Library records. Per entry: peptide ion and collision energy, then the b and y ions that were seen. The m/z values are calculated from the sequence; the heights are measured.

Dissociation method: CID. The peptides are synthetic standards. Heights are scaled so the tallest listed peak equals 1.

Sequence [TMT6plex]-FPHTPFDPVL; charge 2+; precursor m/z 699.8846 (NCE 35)
  [231.170, 0.020] <y2>
  [328.223, 0.160] <y3>
  [377.239, 0.080] <b1>
  [443.250, 0.050] <y4>
  [474.291, 0.130] <b2>
  [478.763, 0.030] <b6 2+>
  [536.277, 0.630] <b7 2+>
  [584.803, 0.110] <b8 2+>
  [611.350, 0.190] <b3>
  [634.337, 1.000] <b9 2+>
  [687.371, 0.090] <y6>
  [712.398, 0.300] <b4>
  [788.419, 0.070] <y7>
  [925.478, 0.510] <y8>
  [956.519, 0.070] <b6>
  [1022.531, 0.030] <y9>
  [1071.546, 0.550] <b7>
  [1168.599, 0.040] <b8>

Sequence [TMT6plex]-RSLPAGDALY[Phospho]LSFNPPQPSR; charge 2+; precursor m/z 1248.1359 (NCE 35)
  [359.204, 0.040] <y3>
  [386.271, 0.040] <b1>
  [473.303, 0.040] <b2>
  [584.315, 0.030] <y5>
  [586.387, 0.130] <b3>
  [681.368, 0.550] <y6>
  [683.440, 0.010] <b4>
  [693.316, 0.010] <y11 2+>
  [733.884, 0.020] <b11 2+>
  [749.858, 0.030] <y12 2+>
  [754.477, 0.030] <b5>
  [777.400, 0.030] <b12 2+>
  [785.377, 0.040] <y13 2+>
  [795.411, 0.120] <y7>
  [811.499, 0.040] <b6>
  [842.890, 0.020] <y14 2+>
  [850.934, 0.020] <b13 2+>
  [871.401, 0.040] <y15 2+>
  [906.919, 0.020] <y16 2+>
  [926.526, 1.000] <b7>
  [942.479, 0.090] <y8>
  [955.446, 0.020] <y17 2+>
  [956.482, 0.030] <b15 2+>
  [997.563, 0.040] <b8>
  [1011.988, 0.060] <y18 2+>
  [1029.511, 0.180] <y9>
  [1055.504, 0.040] <y19 2+>
  [1069.038, 0.020] <b17 2+>
  [1110.647, 0.090] <b9>
  [1117.564, 0.040] <b18 2+>
  [1142.595, 0.110] <y10>
  [1161.080, 0.050] <b19 2+>
  [1353.677, 0.060] <b10>
  [1385.625, 0.040] <y11>
  [1466.761, 0.080] <b11>
  [1498.709, 0.030] <y12>
  [1553.793, 0.030] <b12>
  [1569.746, 0.560] <y13>
  [1684.773, 0.020] <y14>
  [1700.861, 0.040] <b13>
  [1741.795, 0.060] <y15>
  [1812.832, 0.030] <y16>
  [1814.904, 0.370] <b14>
  [1909.884, 0.150] <y17>
  [1911.957, 0.030] <b15>

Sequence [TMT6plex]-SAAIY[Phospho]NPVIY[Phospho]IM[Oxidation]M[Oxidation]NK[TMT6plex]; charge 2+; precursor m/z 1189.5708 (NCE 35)
  [376.276, 0.100] <y1>
  [388.239, 0.030] <b2>
  [459.276, 0.060] <b3>
  [490.319, 0.030] <y2>
  [572.361, 0.050] <b4>
  [637.354, 0.020] <y3>
  [676.831, 0.020] <y8 2+>
  [725.358, 0.010] <y9 2+>
  [784.389, 0.040] <y4>
  [815.390, 0.090] <b5>
  [897.474, 0.060] <y5>
  [929.433, 0.190] <b6>
  [960.436, 0.070] <y12 2+>
  [1026.486, 0.030] <b7>
  [1031.473, 0.040] <y14 2+>
  [1125.554, 0.690] <b8>
  [1140.503, 1.000] <y6>
  [1238.638, 0.110] <b9>
  [1253.587, 0.080] <y7>
  [1352.656, 0.030] <y8>
  [1449.708, 0.100] <y9>
  [1481.668, 0.050] <b10>
  [1563.751, 0.040] <y10>
  [1594.752, 0.040] <b11>
  [1741.787, 0.020] <b12>
  [1806.781, 0.030] <y11>
  [1888.823, 0.010] <b13>
  [1919.865, 0.020] <y12>
  [1990.902, 0.020] <y13>